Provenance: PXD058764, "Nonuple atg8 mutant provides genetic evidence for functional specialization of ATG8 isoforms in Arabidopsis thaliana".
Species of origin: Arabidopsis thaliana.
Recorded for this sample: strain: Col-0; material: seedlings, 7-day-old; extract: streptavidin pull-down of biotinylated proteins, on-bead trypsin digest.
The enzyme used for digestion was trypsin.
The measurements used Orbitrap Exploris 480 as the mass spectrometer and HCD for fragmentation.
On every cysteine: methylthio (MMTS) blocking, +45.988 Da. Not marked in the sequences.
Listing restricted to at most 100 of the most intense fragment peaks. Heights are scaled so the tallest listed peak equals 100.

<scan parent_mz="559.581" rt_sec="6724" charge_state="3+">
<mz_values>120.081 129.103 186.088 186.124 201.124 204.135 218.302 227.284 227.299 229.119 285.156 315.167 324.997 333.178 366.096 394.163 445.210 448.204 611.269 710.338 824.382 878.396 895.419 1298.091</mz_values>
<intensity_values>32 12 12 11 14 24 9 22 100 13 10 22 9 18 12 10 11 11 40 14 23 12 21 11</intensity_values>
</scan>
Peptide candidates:
#1 LDACSFVANVYDEGK: confident, 99%
Elemental formula: C72H109N17O25S2; Theoretical neutral mass: 1675.7222 Da; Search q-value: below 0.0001; Neutral mass: 1675.721 Da; Residues the ladder does not order: L1-D2, A3-V7, G14-K15
Interpreted peaks: 611.27 = y5 | 120.08 = imm F | 204.14 = y2 | 824.38 = y7 | 315.17 = y3-H2O | 895.42 = y8 | 333.18 = y3 | 201.12 = a2 | 710.34 = y6 | 229.12 = b2 | 878.40 = y8-NH3 | 186.09 = internal AN | 129.10 = y1-H2O | 186.12 = y2-H2O | 448.20 = y4 | 285.16 = internal VAN